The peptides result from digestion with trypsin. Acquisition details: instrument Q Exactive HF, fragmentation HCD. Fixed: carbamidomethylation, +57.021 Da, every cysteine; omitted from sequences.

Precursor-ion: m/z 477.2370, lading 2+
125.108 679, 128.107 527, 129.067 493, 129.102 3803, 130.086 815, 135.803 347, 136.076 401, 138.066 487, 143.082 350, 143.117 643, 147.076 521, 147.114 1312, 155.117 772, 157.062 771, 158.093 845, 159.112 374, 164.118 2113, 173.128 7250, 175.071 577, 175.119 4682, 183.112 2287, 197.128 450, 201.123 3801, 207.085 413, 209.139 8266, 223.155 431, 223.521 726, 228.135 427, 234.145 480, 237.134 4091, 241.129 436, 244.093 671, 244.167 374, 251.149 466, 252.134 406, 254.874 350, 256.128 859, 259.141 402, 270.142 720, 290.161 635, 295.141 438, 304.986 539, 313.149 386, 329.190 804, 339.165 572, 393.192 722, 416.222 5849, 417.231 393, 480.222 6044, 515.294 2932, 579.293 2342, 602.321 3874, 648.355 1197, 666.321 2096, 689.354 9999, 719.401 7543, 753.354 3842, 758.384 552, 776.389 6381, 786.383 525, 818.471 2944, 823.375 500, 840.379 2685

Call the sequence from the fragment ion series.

At charge 2+, a precursor m/z of 477.2370 gives a neutral mass of 952.459 Da.

Beginning at water plus a proton (19.018), read the y ions from the C-terminus:
y1 175.119: +156.101 = R
y3 393.192: +218.073 = possibly A + M(+15.99), or M + S
y4 480.222: +87.030 = S
y5 579.293: +99.071 = V
y6 666.321: +87.028 = S
y7 753.354: +87.033 = S
y8 840.379: +87.025 = S
Subtracting the last y ion from MH+: 113.09 = L/I

Putting the steps together: LSSSVS[218.073]R. This is not a full sequence. Leu and Ile weigh the same, so both are written L.

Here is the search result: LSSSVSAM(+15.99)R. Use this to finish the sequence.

218.073: AM(+15.99), 218.073 by calculation
The peptide's calculated mass is 952.465 Da.

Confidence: 99%
Peak assignments: y1-NH3 (158.093) | a2 (173.128) | y1 (175.119) | b2-H2O (183.112) | b2 (201.123) | b3-H2O (270.142) | y3-CH4SO (329.190) | y3 (393.192) | y4-CH4SO (416.222) | y4 (480.222) | y5-CH4SO (515.294) | y5 (579.293) | y6-CH4SO (602.321) | y6 (666.321) | y7-CH4SO (689.354) | y7 (753.354) | y8-CH4SO (776.389) | y8 (840.379)